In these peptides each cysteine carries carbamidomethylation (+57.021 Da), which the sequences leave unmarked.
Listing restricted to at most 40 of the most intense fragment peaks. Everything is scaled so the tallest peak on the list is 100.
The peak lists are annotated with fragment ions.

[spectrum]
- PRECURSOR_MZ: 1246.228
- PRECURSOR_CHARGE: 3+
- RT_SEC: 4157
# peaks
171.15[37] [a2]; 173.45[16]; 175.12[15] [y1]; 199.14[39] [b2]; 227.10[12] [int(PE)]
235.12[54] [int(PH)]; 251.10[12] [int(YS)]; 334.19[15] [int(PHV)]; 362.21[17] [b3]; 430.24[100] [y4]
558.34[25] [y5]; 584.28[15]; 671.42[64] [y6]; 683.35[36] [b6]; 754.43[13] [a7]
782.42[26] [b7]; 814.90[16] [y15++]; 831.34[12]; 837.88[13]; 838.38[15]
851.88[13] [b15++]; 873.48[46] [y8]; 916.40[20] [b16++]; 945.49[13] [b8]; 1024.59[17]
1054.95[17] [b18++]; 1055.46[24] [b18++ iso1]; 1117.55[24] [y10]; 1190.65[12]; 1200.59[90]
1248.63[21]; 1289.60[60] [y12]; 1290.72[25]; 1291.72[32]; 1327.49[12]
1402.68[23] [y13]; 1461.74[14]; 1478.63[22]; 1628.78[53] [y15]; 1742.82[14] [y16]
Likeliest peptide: VVYSPHVYVCSGCGHEYNPEIGDEDSDIKPGTR (99%)
Modifications: only the fixed ones | Theoretical neutral mass: 3735.6570 Da | Protein match: Rubredoxin (bcd, D5RDA0) | Residues: 580-612 | Organism: Fusobacterium nucleatum

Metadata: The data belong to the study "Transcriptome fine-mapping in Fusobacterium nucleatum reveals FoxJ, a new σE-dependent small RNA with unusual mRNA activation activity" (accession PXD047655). The biological material was derived from Fusobacterium nucleatum subsp. nucleatum ATCC 23726. Recorded for this sample: strain: ATCC 23726; material: cells; genome: NZ_CP028109.1. Enzyme used for proteolysis: trypsin. Data were collected with HCD fragmentation on Orbitrap Fusion.